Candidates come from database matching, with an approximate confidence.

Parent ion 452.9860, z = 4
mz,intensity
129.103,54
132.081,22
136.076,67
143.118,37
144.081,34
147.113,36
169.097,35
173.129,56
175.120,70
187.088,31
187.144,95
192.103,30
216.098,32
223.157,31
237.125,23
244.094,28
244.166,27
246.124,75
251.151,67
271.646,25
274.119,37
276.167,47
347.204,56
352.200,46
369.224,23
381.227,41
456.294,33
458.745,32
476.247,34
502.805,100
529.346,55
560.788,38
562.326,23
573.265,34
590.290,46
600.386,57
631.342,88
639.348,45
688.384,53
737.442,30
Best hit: HLTEEKPDGLVNEATR
Match probability: 0.99
Modified residues: none
Calculated mass: 1807.9064 Da
Share of listed intensity explained: 26%
Backbone bonds with an ion: 8 of 15
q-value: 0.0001
Protein's organism: Mus musculus
Residues the ladder does not order: H1-L2, E4-L10
What each peak is: 175.120: y_1, 223.157: a_2, 251.151: b_2, 276.167: y_2, 347.204: y_3, 352.200: b_3, 476.247: y_4, 560.788: b_10++, 573.265: y_5-NH3, 590.290: y_5

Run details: Taxon: Mus musculus. The digesting enzyme was trypsin. Precursors were fragmented using HCD; instrument: Q Exactive Plus.